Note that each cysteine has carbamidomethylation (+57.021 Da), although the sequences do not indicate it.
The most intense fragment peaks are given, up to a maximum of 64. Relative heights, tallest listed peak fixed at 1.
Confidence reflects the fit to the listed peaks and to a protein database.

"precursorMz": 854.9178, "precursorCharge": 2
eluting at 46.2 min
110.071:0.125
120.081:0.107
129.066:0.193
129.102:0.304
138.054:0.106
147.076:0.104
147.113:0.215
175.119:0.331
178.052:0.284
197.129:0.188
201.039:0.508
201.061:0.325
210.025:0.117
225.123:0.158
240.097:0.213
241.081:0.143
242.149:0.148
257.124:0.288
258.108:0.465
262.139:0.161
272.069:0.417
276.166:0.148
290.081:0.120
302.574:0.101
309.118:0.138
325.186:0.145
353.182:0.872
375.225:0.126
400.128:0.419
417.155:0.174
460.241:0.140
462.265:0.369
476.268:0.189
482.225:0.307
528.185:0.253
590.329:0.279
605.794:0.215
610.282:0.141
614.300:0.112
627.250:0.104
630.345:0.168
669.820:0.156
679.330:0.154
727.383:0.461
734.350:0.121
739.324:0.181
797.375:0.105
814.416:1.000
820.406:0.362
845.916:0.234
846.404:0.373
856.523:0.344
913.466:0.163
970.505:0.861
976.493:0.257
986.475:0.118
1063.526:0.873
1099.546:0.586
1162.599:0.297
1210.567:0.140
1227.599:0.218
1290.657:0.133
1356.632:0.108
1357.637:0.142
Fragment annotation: y1 +R at 175.119, y2 +T at 276.166, y4 +SV at 462.265, y5 +Q at 590.329, y6 +H at 727.383, y7 +S at 814.416, y9 +GV at 970.505, y10 +E at 1099.546, y11 +Q at 1227.599, y11++ at 614.300, b2 +[-17.0265]-QL at 225.123, b3 +Q at 353.182, b4 +E at 482.225, b5 +Q at 610.282, b6 +E at 739.324, y11-NH3 at 1210.567, y11-NH3++ at 605.794, y12-H2O++ at 669.820, y13-NH3++ at 734.350, a2 at 197.129, a3 at 325.186, p-H2O++ at 845.916, p-NH3++ at 846.404, QE-H2O internal at 240.097, LQ internal at 242.149, QE internal at 258.108, imm(H) at 110.071
Peptide: [-17.0265]-QLQEQEGVSHQSVTR
Estimated probability: 99%
Matched intensity: 51%; Bonds covered: 11 of 14; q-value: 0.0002; Measured neutral mass: 1707.821 Da; Order not shown by the fragments: Q1-L2, G7-V8, S12-V13
Another precursor seems to contribute: ECQQVSGVSQETIDK (2+, m/z 854.40): y1 at 147.113, y2 at 262.139, b2 at 290.081, y3 at 375.225, y4 at 476.268, y7 at 820.406, y9 at 976.493, y10 at 1063.526, y11 at 1162.599, y12 at 1290.657

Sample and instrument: The sample was taken from Tenebrio molitor. Recorded for this sample: material: ovary; time: 1 days post-eclosion. Proteins were subjected to digestion with trypsin. Precursors were fragmented using HCD; instrument: Q Exactive HF.